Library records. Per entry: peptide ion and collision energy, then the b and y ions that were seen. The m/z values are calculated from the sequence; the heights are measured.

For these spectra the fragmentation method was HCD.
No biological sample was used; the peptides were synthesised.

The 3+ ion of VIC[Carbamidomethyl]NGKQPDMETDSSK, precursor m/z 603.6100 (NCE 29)
147.1128 = 11 <y1>
213.1598 = 23 <b2>
321.1768 = 11 <y3>
373.1904 = 9 <b3>
505.2108 = 9 <y9 2+>
537.2515 = 10 <y5>
661.7983 = 10 <y12 2+>
666.2941 = 10 <y6>
672.3497 = 5 <b6>
718.8198 = 17 <y13 2+>
797.3345 = 14 <y7>
798.8351 = 100 <y14 2+>
855.3771 = 14 <y15 2+>
912.3615 = 6 <y8>
1009.4142 = 50 <y9>
1137.4729 = 10 <y10>

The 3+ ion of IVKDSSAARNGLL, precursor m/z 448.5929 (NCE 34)
132.1019 = 100 <y1>
213.1598 = 25 <b2>
245.1860 = 3 <y2>
456.2816 = 8 <b4>
521.7856 = 3 <b10 2+>
550.2964 = 32 <b11 2+>
566.3094 = 11 <y11 2+>
572.3515 = 9 <y5>
615.8437 = 3 <y12 2+>
643.3886 = 29 <y6>
714.4257 = 10 <y7>
801.4577 = 4 <y8>
1003.5167 = 20 <y10>
1099.5854 = 10 <b11>

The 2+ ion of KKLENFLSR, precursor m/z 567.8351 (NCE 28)
175.1190 = 8 <y1>
257.1972 = 31 <b2>
262.1510 = 5 <y2>
370.2813 = 10 <b3>
375.2350 = 2 <y3>
499.3239 = 4 <b4>
503.7876 = 71 <y8 2+>
522.3035 = 6 <y4>
613.3668 = 1 <b5>
636.3464 = 17 <y5>
760.4352 = 2 <b6>
765.3890 = 31 <y6>
873.5193 = 2 <b7>
878.4730 = 100 <y7>
960.5513 = 2 <b8>
1006.5680 = 29 <y8>

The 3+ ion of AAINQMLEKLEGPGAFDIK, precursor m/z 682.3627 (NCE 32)
143.0815 = 24 <b2>
147.1128 = 44 <y1>
256.1656 = 21 <b3>
260.1969 = 90 <y2>
370.2085 = 10 <b4>
374.2054 = 24 <y7 2+>
375.2238 = 17 <y3>
467.2375 = 6 <y9 2+>
498.2671 = 8 <b5>
522.2922 = 19 <y4>
587.8270 = 24 <y11 2+>
593.3293 = 13 <y5>
629.3076 = 7 <b6>
650.3508 = 29 <y6>
652.3483 = 11 <y12 2+>
708.8903 = 30 <y13 2+>
747.4036 = 52 <y7>
774.4105 = 40 <y14 2+>
804.4250 = 100 <y8>
838.4398 = 26 <y15 2+>
871.4342 = 13 <b8>
895.4613 = 71 <y16 2+>
933.4677 = 52 <y9>
952.0033 = 18 <y17 2+>
987.5219 = 14 <y18 2+>
999.5292 = 7 <b9>
1046.5516 = 35 <y10>
1112.6133 = 9 <b10>
1174.6466 = 15 <y11>
1303.6892 = 16 <y12>
1416.7733 = 10 <y13>

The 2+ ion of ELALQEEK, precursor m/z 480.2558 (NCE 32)
147.1128 = 15 <y1>
243.1339 = 16 <b2>
267.1319 = 1 <y4 2+>
276.1554 = 23 <y2>
314.1711 = 5 <b3>
323.6740 = 8 <y5 2+>
359.1925 = 3 <y6 2+>
405.1980 = 23 <y3>
415.7346 = 1 <y7 2+>
533.2566 = 64 <y4>
646.3406 = 59 <y5>
717.3777 = 100 <y6>
830.4618 = 4 <y7>

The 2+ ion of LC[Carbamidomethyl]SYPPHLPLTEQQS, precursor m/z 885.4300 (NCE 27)
234.1084 = 23 <y2>
274.1220 = 49 <b2>
361.1540 = 39 <b3>
524.2173 = 14 <b4>
705.3566 = 13 <y12 2+>
802.3941 = 30 <y7>
832.9087 = 12 <b14 2+>
855.3818 = 16 <b7>
968.4658 = 43 <b8>
1052.5371 = 21 <y9>
1178.6027 = 33 <b10>
1246.6426 = 100 <y11>
1279.6504 = 29 <b11>
1408.6930 = 48 <b12>
1409.7059 = 13 <y12>
1496.7380 = 22 <y13>
1536.7516 = 42 <b13>